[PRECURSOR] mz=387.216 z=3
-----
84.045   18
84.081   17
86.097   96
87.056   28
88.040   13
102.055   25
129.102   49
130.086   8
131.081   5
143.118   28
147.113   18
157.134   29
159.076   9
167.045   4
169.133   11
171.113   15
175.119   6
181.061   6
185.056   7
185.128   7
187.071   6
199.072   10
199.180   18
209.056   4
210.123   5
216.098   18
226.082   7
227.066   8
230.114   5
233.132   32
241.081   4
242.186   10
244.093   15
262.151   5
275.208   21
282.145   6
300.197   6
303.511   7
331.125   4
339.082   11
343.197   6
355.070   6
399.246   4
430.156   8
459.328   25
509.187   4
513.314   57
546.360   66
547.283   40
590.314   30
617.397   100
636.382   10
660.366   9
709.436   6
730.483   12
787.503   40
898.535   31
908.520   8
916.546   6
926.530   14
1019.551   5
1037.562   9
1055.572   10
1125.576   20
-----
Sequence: NEEGLASALKK
Match probability: 0.99
Modifications: none | Elemental formula: C49H86N14O18 | Theoretical neutral mass: 1158.6245 Da | Source protein: succinate dehydrogenase (sdhA, A0A060HMQ1)
Annotated peaks:
| m/z | ion |
|---|---|
| 84.05 | immonium E-H2O |
| 84.08 | immonium K-NH3 |
| 86.10 | immonium L/I |
| 87.06 | a1 |
| 102.06 | immonium E |
| 129.10 | y1-H2O |
| 130.09 | y1-NH3 |
| 131.08 | internal AS-CO |
| 143.12 | internal GL-CO |
| 147.11 | y1 |
| 157.13 | internal LA-CO |
| 159.08 | internal AS |
| 171.11 | internal GL |
| 185.13 | internal LA |
| 187.07 | internal EG |
| 216.10 | a2 |
| 226.08 | b2-H2O |
| 227.07 | b2-NH3 |
| 230.11 | internal ASA |
| 242.19 | internal LK |
| 244.09 | b2 |
| 275.21 | y2 |
| 300.20 | y6-H2O²⁺ |
| 343.20 | internal LASA |
| 430.16 | b4 |
| 459.33 | y4 |
| 546.36 | y5 |
| 617.40 | y6 |
| 730.48 | y7 |
| 787.50 | y8 |
| 898.54 | y9-H2O |
| 916.55 | y9 |

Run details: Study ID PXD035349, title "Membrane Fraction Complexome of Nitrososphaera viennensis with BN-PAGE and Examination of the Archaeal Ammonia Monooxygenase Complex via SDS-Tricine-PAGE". Sample organism: Nitrososphaera viennensis EN76. Membrane fractions were isolated by ultracentrifugation, solubilised with DDM and separated by 3-12% BN-PAGE or 15% SDS-Tricine-PAGE. Gel bands were reduced, alkylated and digested with trypsin, chymotrypsin or GluC, then desalted on C18 StageTips. Analysis by nanoLC-MS/MS on a Q Exactive HF-X with HCD. Sample details: strain: EN76; material: membrane fraction; medium: freshwater medium with ammonium chloride and pyruvate; setting: continuous bioreactor culture; extract: n-dodecyl-beta-D-maltoside solubilised membrane proteins, gel bands. The digest was prepared with trypsin. Where isotope peaks gave a fragment's charge, it was converted to its singly charged m/z.